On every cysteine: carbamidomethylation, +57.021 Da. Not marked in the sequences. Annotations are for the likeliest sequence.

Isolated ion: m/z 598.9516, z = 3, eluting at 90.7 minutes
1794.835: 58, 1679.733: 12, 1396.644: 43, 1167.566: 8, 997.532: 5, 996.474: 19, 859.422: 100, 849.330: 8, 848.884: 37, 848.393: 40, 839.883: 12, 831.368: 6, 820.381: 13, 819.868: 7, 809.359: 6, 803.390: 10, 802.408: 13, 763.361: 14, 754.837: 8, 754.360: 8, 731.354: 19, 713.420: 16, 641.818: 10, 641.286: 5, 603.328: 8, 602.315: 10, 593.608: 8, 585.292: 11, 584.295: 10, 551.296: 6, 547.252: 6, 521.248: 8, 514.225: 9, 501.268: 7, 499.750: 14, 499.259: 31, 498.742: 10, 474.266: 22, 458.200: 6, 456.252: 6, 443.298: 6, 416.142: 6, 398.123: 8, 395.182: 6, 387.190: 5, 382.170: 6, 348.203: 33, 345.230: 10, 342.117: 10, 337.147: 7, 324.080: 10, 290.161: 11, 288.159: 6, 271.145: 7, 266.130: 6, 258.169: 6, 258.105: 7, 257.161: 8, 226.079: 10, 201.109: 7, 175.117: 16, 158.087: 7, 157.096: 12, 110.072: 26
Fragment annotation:
mz,ion
175.117,y1 +R
345.230,y3 +AV
474.266,y4 +E
602.315,y5 +Q
731.354,y6 +E
802.408,y7 +A
859.422,y8 +G
996.474,y9 +H
498.742,y9^2
1396.644,y13
819.868,y15^2 +NQ
848.393,y16^2 +G
157.096,b2 +VG
271.145,b3 +N
514.225,b5 +QD
257.161,y2-NH3
456.252,y4-H2O
585.292,y5-NH3
839.883,y16-NH3^2
382.170,b4-NH3
1794.835,precursor
258.105,internal EQ
416.142,internal QDDG
110.072,imm(H)
Peptide call: VGNQDDGLHGAEQEAVR
Assignment confidence: very strong
Modified residues: none; Molecular formula: C72H115N25O29; Precursor error: +2.1 ppm; Intensity explained: 54%; Cleavages seen: 13 of 16; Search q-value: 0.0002

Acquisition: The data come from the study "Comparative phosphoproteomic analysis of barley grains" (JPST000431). Conditions of this sample: organism: Hordeum vulgare; material: seed embryo; extract: phosphopeptide enrichment (HAMMOC). The protein sample was treated with trypsin for digestion. Analysis was carried out on TripleTOF 5600.